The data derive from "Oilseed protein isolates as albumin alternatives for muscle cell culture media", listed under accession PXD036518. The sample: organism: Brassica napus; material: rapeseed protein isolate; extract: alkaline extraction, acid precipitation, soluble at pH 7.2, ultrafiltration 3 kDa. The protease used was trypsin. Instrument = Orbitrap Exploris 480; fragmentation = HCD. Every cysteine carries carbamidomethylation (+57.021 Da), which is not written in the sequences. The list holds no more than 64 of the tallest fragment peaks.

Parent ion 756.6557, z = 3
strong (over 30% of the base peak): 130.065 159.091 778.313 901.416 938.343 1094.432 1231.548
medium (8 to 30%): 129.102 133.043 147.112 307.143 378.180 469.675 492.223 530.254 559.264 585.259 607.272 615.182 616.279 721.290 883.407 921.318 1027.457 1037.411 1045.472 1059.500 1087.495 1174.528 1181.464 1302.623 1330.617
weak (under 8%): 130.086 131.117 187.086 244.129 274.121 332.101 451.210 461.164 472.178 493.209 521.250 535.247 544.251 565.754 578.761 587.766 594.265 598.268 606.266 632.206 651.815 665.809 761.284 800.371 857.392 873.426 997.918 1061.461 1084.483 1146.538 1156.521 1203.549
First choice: LCERPSGTWSGVCGN[Deamidated]NNACK
Certainty: 75%
Other contenders: LCERPSGTWSGVCGNN[Deamidated]NACK (prob. 15%); LCERPSGTWSGVCGNNN[Deamidated]ACK (prob. 10%)
Precursor neutral mass: 2266.945 Da
Peak identities (best match): 938.343 -> y8 | 159.091 -> imm W | 778.313 -> y7 | 1231.548 -> b11 | 901.416 -> b8 | 1094.432 -> y10 | 469.675 -> y8 2+ | 133.043 -> imm C(cam) | 307.143 -> y2 | 1181.464 -> y11 | 921.318 -> y8-NH3 | 1087.495 -> b9 | 1330.617 -> b12 | 607.272 -> b11-H2O 2+ | 129.102 -> y1-H2O | 1302.623 -> a12 | 1059.500 -> a9 | 1174.528 -> b10 | 1037.411 -> y9 | 378.180 -> y3 | 147.112 -> y1 | 883.407 -> b8-H2O | 721.290 -> y6 | 492.223 -> y4 | 559.264 -> b4 | 616.279 -> b11 2+ | 544.251 -> b9 2+ | 274.121 -> b2 | 1146.538 -> a10 | 873.426 -> a8 | 578.761 -> b10-H2O 2+ | 535.247 -> b9-H2O 2+ | 130.086 -> y1-NH3 | 587.766 -> b10 2+ | 800.371 -> b7 | 606.266 -> y5 | 1203.549 -> a11 | 665.809 -> b12 2+ | 461.164 -> y8-NH3 2+ | 997.918 -> y18 2+ | 761.284 -> y7-NH3 | 451.210 -> b8 2+ | 244.129 -> internal-SGV | 1156.521 -> b10-H2O